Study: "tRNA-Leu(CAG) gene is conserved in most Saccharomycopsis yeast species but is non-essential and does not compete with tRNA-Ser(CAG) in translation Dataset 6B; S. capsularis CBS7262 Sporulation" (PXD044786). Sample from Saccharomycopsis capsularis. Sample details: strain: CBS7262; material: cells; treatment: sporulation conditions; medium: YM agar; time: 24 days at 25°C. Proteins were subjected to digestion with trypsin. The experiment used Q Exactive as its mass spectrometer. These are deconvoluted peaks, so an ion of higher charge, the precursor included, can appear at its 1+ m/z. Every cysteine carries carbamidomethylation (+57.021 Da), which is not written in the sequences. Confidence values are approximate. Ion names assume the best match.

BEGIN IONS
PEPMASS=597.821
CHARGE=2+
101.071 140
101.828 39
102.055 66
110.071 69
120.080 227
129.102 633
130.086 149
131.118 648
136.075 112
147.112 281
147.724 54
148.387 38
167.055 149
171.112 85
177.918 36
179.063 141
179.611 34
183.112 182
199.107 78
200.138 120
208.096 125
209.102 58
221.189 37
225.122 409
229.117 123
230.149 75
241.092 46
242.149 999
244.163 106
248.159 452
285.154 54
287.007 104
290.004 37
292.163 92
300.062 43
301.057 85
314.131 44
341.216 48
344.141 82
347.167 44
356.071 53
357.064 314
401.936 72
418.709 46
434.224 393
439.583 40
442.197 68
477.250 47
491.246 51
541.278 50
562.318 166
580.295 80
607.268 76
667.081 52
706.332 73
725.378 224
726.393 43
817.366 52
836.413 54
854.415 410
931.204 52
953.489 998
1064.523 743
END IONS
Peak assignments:
| m/z | ion |
|---|---|
| 147.112 | y1 +K |
| 248.159 | y2 +T |
| 434.224 | y4 +GE |
| 562.318 | y5 +K |
| 725.378 | y6 +Y |
| 854.415 | y7 +E |
| 953.489 | y8 +V |
| 477.250 | y8++ |
| 541.278 | y9++ +Q |
| 242.149 | b2 +IQ |
| 341.216 | b3 +V |
| 129.102 | y1-H2O |
| 130.086 | y1-NH3 |
| 230.149 | y2-H2O |
| 836.413 | y7-H2O |
| 418.709 | y7-H2O++ |
| 1064.523 | y9-NH3 |
| 225.122 | b2-NH3 |
| 229.117 | int(VE) |
| 292.163 | int(YK) |
| 101.071 | imm Q |
| 102.055 | imm E |
| 136.075 | imm Y |
Peptide: IQVEYKGETK
Assignment confidence: confident, 99%
Runners-up: none
PTMs: none
Elemental formula: C53H87N13O18
Calculated monoisotopic mass: 1193.6292 Da
Bond coverage: 8 of 9
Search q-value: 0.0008
Neutral mass: 1193.627 Da
Order not shown by the fragments: G7-E8